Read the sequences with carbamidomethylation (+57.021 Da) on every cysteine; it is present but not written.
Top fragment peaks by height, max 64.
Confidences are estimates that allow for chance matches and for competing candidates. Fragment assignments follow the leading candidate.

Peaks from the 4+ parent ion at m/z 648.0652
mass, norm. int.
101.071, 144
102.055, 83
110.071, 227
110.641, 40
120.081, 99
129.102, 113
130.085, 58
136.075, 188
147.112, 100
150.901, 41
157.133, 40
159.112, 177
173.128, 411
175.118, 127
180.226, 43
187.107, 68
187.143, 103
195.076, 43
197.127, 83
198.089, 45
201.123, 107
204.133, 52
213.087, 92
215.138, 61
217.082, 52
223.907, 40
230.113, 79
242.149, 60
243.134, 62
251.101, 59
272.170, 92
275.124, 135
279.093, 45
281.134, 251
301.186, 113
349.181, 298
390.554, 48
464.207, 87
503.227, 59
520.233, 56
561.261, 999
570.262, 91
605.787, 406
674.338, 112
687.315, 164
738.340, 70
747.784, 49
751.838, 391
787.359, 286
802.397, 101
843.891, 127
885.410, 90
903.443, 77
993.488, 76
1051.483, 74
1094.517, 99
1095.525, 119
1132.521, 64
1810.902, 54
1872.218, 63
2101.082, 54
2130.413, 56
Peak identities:
175.118,y1 +R
349.181,y3 +SS
464.207,y4 +D
561.261,y5 +P
281.134,y5++
674.338,y6 +I
802.397,y7 +Q
903.443,y8 +T
275.124,b2 +HH
503.227,b4 +LD
570.262,b10++
605.787,b11++ +A
687.315,b12++ +Y
751.838,b13++ +E
787.359,b14++ +A
843.891,b15++ +L
885.410,b16-H2O++
187.143,internal LT-CO
197.127,internal LT-H2O
213.087,internal PD
215.138,internal LT
230.113,internal TQ
242.149,internal QI
101.071,imm. Q
102.055,imm. E
110.071,imm. H
136.075,imm. Y
First choice: HHLDLGHNSQAYEALTQIPDSSR, 99%
Modifications: none
Calculated mass: 2588.2368 Da
Error: -2.0 ppm
Matched intensity: 64%

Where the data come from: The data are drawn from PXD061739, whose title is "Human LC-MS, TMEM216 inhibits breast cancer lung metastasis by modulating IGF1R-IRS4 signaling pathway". Sample: Homo sapiens. The sample: strain: 293FT; material: cells; genotype: Flag-TMEM216 expression; treatment: Flag pull-down, bait TMEM216; extract: anti-Flag affinity eluate, SDS-PAGE gel band. The protein sample was treated with trypsin for digestion. Spectra were acquired by HCD fragmentation; the instrument was Q Exactive.